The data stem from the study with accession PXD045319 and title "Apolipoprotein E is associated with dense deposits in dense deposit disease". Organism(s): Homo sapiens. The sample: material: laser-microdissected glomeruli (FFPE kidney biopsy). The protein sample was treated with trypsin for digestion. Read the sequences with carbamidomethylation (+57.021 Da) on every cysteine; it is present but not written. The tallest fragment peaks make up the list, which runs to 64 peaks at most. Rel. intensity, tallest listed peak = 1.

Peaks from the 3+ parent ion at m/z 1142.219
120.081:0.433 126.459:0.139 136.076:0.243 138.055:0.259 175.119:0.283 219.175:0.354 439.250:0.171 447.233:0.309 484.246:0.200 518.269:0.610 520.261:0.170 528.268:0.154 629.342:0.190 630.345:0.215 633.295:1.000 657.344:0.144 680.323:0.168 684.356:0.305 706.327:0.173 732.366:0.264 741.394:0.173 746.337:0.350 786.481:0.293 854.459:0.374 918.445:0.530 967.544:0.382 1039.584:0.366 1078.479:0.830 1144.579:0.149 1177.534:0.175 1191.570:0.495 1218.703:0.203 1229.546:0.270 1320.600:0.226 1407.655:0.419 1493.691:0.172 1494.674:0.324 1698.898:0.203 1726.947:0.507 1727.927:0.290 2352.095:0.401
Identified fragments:
y1 +R: 175.119
y4 +GTN: 447.233
y5 +A: 518.269
y6 +D: 633.295
y7 +V: 732.366
y8 +W: 918.445
y9 +C: 1078.479
y10 +L: 1191.570
y11 +Q[Deamidated]: 1320.600
y12 +S: 1407.655
y13 +S: 1494.674
y22++: 1229.546
b6: 684.356
b8 +LG: 854.459
b9 +L: 967.544
imm(F): 120.081
Possible identities:
- ILVQDDLGLPN[Deamidated]GLTFDAFSSQ[Deamidated]LCWVDAGTNR (moderate, 75%)
Precursor neutral mass: 3423.635 Da